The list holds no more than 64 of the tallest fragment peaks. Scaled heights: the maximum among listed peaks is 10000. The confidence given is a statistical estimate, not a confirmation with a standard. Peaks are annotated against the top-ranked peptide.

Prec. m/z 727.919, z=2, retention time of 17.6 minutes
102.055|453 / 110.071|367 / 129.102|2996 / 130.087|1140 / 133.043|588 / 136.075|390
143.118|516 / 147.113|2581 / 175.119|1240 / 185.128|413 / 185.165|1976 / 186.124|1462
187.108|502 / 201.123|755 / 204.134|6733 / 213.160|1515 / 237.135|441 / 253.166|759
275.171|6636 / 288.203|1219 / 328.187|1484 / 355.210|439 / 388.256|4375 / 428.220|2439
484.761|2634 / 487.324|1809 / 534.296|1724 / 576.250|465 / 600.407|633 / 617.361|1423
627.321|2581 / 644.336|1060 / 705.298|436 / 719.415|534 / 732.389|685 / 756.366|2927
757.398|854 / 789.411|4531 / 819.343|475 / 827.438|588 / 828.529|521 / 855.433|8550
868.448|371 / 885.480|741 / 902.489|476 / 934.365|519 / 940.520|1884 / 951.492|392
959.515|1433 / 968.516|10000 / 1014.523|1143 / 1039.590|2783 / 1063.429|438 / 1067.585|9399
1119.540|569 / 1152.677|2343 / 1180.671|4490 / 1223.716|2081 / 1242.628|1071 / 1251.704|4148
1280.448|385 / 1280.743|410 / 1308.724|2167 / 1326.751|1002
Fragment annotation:
* 147.113 = y1
* 204.134 = y2
* 275.171 = y3
* 388.256 = y4
* 487.324 = y5
* 600.407 = y6
* 627.321 = b5
* 756.366 = b6
* 855.433 = b7
* 428.220 = b7++
* 968.516 = b8
* 484.761 = b8++
* 1067.585 = b9
* 534.296 = b9++
* 1180.671 = b10
* 1251.704 = b11
* 1308.724 = b12
* 129.102 = y1-H2O
* 130.087 = y1-NH3
* 186.124 = y2-H2O
* 187.108 = y2-NH3
* 253.166 = b2-NH3
* 951.492 = b8-NH3
* 827.438 = a7
* 940.520 = a8
* 1039.590 = a9
* 1152.677 = a10
* 1223.716 = a11
* 185.128 = internal-LA
* 102.055 = immonium E
Possible sequences:
  IRQNDEVIVLAGK, very high, 99%
Elemental formula: C63H111N19O20; Intensity explained: 75%; Bond coverage: 8 of 12; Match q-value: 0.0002; Protein match: Large ribosomal subunit protein uL24 (rplX, Q9KNZ5); Protein positions: 5-17; Observed mass: 1453.823 Da
Probably co-isolated: LVDIEQISTTHAK, charge 2, m/z 727.90; its peaks: b2 213.160, b3 328.187, y3 355.210, y6 644.336, y8 885.480, y9 1014.523, y11 1242.628

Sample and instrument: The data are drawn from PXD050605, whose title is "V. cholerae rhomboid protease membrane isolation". The origin of the sample is Vibrio cholerae O1 biovar El Tor str. N16961. Sample conditions: strain: N16961; material: membrane fraction; fraction: gel band 10. Proteolytic enzyme: trypsin. Spectra were acquired on Orbitrap Fusion Lumos.